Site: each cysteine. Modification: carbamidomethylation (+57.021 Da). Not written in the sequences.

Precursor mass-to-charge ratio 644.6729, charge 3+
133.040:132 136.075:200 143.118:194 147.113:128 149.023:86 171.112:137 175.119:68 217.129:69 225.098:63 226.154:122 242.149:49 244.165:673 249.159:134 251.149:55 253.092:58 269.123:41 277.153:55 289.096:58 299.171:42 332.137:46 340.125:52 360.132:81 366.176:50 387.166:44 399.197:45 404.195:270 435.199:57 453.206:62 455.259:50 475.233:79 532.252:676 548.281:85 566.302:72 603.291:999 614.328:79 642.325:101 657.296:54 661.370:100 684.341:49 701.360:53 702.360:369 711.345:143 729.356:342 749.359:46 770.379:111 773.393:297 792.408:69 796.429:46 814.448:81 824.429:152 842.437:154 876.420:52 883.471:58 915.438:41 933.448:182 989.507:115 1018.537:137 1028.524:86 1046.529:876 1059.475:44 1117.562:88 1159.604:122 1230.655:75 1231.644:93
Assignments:
m/z 147.113: y1
m/z 244.165: y2
m/z 404.195: y3
m/z 475.233: y4
m/z 532.252: y5
m/z 603.291: y6
m/z 702.360: y7
m/z 773.393: y8
m/z 277.153: b2
m/z 642.325: b5
m/z 729.356: b6
m/z 842.437: b7
m/z 989.507: b8
m/z 1046.529: b9
m/z 1159.604: b10
m/z 1230.655: b11
m/z 226.154: y2-H2O
m/z 387.166: y3-NH3
m/z 711.345: b6-H2O
m/z 824.429: b7-H2O
m/z 1028.524: b9-H2O
m/z 249.159: a2
m/z 614.328: a5
m/z 701.360: a6
m/z 814.448: a7
m/z 1018.537: a9
m/z 143.118: internal-GI-CO
m/z 171.112: internal-GI
m/z 225.098: internal-HS
m/z 242.149: internal-GIA
m/z 253.092: internal-DH
m/z 289.096: internal-GAC
m/z 299.171: internal-AVAG
m/z 340.125: internal-DHS
m/z 360.132: internal-AGAC
m/z 366.176: internal-IDH
m/z 453.206: internal-IDHS
m/z 136.075: immonium Y
Possible peptides:
  LYIDHSLFGIAVAGACPK | confident, 99%
PTMs: only the fixed ones
Formula: C89H138N22O24S
Bond coverage: 14 of 17
Order not fixed by the main ion series: L1-Y2, I3-H5

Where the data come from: The sample derives from Schistosoma mansoni. Proteins were digested with trypsin.